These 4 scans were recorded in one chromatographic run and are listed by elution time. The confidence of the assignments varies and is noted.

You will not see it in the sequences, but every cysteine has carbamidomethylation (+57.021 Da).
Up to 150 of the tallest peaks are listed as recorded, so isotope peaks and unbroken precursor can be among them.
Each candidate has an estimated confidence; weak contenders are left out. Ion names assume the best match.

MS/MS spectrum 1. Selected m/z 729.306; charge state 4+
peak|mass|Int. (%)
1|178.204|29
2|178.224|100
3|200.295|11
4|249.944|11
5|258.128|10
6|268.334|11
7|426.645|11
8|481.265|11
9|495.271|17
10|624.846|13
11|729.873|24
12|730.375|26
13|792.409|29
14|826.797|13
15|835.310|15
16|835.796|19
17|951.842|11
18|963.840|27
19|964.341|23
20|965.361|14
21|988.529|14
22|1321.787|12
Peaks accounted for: y6+ 792.41; y8+ 988.53; b15++ 835.31; b17++ 963.84; b17++ iso1 964.34
Best hit: ADCGHPCMAPCHTSSPCPVTACK(+114.04)AK
Certainty: 55%

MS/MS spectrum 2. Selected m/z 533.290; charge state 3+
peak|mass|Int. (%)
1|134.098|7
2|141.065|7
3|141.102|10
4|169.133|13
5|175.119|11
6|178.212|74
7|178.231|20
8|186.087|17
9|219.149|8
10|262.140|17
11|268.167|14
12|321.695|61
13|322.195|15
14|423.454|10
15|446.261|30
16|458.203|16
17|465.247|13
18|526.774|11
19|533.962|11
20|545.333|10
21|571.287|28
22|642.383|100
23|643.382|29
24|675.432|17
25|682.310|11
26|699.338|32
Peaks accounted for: y2+ 262.14; y4+ 446.26; y5+ 545.33; y6+ 642.38; y6++ 321.70; b2+ 186.09; int. GLP 268.17; y6++ iso1 322.20; y6+ iso1 643.38
Best hit: ANQTK(+114.04)EGLPVALDK
Certainty: 90%

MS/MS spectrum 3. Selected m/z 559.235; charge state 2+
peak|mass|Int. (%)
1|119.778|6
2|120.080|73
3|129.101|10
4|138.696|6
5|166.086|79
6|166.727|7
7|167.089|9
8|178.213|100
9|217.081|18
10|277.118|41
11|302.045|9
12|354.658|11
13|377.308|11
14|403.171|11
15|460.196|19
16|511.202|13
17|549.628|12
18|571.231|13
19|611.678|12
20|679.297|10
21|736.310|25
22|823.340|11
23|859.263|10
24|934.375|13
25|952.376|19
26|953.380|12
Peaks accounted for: y1+ 166.09; b3+ 460.20; b5+ 736.31; b6+ 823.34; b7+ 952.38; y2-H2O+ 277.12; b4-H2O+ 571.23; b6-H2O++ 403.17; b7-H2O+ 934.38; int. SE 217.08; immonium F 120.08; y1+ iso1 167.09; b7+ iso1 953.38
Best hit: CGK(+114.04)EFSEF
Certainty: 99%

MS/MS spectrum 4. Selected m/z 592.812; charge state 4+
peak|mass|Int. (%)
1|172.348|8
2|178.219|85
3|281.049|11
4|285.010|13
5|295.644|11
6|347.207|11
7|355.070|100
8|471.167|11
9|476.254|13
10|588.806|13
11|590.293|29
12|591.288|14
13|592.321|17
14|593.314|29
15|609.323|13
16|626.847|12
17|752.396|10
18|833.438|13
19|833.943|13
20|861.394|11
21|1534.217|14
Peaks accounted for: y3+ 347.21; y4+ 476.25; y5+ 590.29; b14++ 833.44; b14++ iso1 833.94
Best hit: YGLK(+114.04)HLAEEKPDGLINEATR
Certainty: 35%
Not ruled out: YGLKHLAEEK(+114.04)PDGLINEATR (25%)
These differ only in where the modification sits.

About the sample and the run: This one is from Homo sapiens. Experimental condition: strain: HEK293T; material: cells; extract: K-ε-GG ubiquitin remnant peptide enrichment. Proteolysis: trypsin. Mass spectrometer Orbitrap Fusion Lumos, fragmentation HCD.